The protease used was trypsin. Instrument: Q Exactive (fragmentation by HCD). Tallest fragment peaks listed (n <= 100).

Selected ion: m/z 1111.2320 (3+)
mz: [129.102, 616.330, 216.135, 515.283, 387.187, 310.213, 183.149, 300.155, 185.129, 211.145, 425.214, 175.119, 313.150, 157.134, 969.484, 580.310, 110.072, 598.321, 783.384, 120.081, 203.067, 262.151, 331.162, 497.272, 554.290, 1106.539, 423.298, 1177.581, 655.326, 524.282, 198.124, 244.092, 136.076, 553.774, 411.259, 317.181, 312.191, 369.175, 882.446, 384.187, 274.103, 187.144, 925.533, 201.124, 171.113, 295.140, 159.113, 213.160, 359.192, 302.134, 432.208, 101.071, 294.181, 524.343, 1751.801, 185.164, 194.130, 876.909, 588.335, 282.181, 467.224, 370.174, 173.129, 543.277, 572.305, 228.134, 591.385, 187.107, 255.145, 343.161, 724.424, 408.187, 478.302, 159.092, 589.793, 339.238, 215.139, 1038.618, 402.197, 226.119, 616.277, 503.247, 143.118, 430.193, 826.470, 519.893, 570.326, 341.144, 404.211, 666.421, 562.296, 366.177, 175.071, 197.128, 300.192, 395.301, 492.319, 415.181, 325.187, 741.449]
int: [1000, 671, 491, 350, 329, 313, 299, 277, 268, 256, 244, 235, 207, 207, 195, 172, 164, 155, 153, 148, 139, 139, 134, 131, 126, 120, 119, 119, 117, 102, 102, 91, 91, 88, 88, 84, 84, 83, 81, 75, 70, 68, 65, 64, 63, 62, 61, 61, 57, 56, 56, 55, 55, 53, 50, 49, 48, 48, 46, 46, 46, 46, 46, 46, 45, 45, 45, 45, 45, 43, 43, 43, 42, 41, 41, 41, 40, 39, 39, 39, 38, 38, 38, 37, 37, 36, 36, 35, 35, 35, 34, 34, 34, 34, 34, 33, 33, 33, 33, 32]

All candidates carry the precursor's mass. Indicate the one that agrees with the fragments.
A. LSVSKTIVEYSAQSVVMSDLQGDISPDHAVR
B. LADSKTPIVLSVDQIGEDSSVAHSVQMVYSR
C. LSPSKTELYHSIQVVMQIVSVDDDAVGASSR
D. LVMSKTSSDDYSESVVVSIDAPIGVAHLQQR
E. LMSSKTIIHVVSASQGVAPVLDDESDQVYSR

It's B: LADSKTPIVLSVDQIGEDSSVAHSVQMVYSR. How many b and y ions does each candidate match? 4 for A, 20 for B, 3 for C, 2 for D and 5 for E.

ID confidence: firm, 99%
Identified fragments:
101.071,imm Q
110.072,imm H
136.076,imm Y
143.118,internal IG-CO
157.134,a2
159.113,internal SV-CO
171.113,internal IG
173.129,internal LS-CO
175.071,internal SS
175.119,y1
183.149,internal PI-CO
185.129,b2
185.164,internal IV-CO
187.107,internal SV
198.124,internal SK-H2O
201.124,internal LS
203.067,internal DS
211.145,internal PI
213.160,internal IV
216.135,internal SK
228.134,internal VQ
244.092,internal DQ
262.151,y2
274.103,internal ADS
282.181,internal VLS-H2O
294.181,internal TPI-H2O
300.155,b3
300.192,internal VLS
302.134,internal SVD
310.213,internal PIV
312.191,internal TPI
313.150,internal DSK-H2O
317.181,internal SKT
331.162,internal DSK
343.161,internal VDQ
359.192,a4
369.175,b4-H2O
387.187,b4
402.197,internal ADSK
408.187,y3-NH3
411.259,internal TPIV
415.181,internal IGED
423.298,internal PIVL
425.214,y3
430.193,internal SVDQ
432.208,internal DSKT
497.272,b5-H2O
515.283,b5
524.282,y4
553.774,y9 2+
588.335,a6
598.321,b6-H2O
616.330,b6
655.326,y5
783.384,y6
826.470,b8
882.446,y7
925.533,b9
969.484,y8
1038.618,b10
1106.539,y9
1177.581,y10
1751.801,y16